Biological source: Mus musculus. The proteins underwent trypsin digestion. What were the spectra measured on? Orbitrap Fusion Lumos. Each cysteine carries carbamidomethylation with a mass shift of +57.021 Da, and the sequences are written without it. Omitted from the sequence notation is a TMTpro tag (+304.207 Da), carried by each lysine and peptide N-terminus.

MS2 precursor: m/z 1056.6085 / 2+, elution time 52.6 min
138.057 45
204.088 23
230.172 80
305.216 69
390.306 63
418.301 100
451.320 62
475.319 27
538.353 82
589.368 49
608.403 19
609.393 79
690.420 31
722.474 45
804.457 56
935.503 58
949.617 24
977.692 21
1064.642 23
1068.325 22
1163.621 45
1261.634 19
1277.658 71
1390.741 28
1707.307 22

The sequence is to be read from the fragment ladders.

From precursor m/z 1056.6085 and charge 2+, the neutral mass comes to 2111.202 Da.

The y ladder begins at 19.018 (water plus a proton) and is read from the C-terminus:
y1 451.320: +432.302 = K(+304.21)
y2 538.353: +87.033 = S
y3 609.393: +71.040 = A
y4 722.474: +113.081 = L/I
y6 949.617: +227.143 = tentatively A + R, or L/I + N, or Q + V, order unknown
y7 1064.642: +115.025 = D
Last y ion to whole peptide (MH+): 1047.57 = an unread stretch

b ladder, read from the N-terminal end, beginning with a proton (1.007):
b1 418.301: +417.294 = L/I with the terminal +304.21
b2 475.319: +57.018 = G
b3 589.368: +114.049 = N
b4 690.420: +101.052 = T
b(n) 804.457: +114.037 = possibly N, or G + G
b(n) 935.503: +131.046 = M
b(n) 1163.621: +228.118 = tentatively D + L/I, or E + V, order unknown
b(n) 1277.658: +114.037 = N
b(n) 1390.741: +113.083 = L/I

b 935.503 plus y 1064.642 differs from the neutral mass plus two protons by 113.07 = L/I

These steps get as far as LGNT[114.037 Da]MLDNLLASK, leaving the gaps open. Mass does not tell L from I, so L stands for either.

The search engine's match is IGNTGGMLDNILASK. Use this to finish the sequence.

114.037: GG, 114.043 by calculation
The peptide's calculated mass is 2111.191 Da.

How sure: 0.99
Peaks accounted for: tag ion 305.216, a1 390.306, b1 418.301, y1 451.320, b2 475.319, y2 538.353, b3 589.368, y3 609.393, b4 690.420, y4 722.474, b6 804.457, b7 935.503, y6 949.617, y7 1064.642, b9 1163.621, b10 1277.658, b11 1390.741